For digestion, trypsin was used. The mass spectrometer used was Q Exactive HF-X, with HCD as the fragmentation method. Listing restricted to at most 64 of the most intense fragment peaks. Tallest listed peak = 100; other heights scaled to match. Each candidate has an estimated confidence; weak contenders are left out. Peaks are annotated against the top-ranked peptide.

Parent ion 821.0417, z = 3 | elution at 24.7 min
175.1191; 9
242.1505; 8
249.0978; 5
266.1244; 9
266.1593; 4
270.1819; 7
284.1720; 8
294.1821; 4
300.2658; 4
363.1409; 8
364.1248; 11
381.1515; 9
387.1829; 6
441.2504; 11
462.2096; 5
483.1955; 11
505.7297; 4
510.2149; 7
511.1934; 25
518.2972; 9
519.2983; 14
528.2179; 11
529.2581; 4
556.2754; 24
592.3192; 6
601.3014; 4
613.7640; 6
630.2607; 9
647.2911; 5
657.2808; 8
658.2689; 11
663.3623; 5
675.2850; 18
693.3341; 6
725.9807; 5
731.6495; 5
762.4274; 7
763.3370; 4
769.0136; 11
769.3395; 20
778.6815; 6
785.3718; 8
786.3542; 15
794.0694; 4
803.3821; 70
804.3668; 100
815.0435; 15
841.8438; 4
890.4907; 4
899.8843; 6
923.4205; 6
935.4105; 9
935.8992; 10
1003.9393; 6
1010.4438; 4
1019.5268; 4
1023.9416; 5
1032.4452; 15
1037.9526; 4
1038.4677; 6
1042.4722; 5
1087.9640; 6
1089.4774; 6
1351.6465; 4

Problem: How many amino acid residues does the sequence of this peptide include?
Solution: It has 23 residues.

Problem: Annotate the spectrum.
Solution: 284.1720 (y2 +HK); 387.1829 (y3 +C); 529.2581 (y5 +AA); 786.3542 (y7 +QE); 923.4205 (y8 +H); 462.2096 (y8^2); 1010.4438 (y9 +S); 505.7297 (y9^2); 613.7640 (y11^2 +DT); 899.8843 (y16^2); 935.4105 (y17^2 +A); 1003.9393 (y18^2 +H); 1032.4452 (y19^2 +G); 769.0136 (y21^3 +LQ); 270.1819 (b3 +GVL); 592.3192 (b6 +QGH); 663.3623 (b7 +A); 762.4274 (b8 +V); 890.4907 (b9 +Q); 1019.5268 (b10 +E); 1089.4774 (b21^2); 266.1593 (y2-18); 769.3395 (y7-17); 841.8438 (y15-17^2); 1023.9416 (y19-17^2); 1087.9640 (y20-17^2); 815.0435 (parent-18^3); 266.1244 (int(GHA))

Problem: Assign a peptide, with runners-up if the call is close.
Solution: GVLQGHAVQETDDTSHQEAACHK, 0.99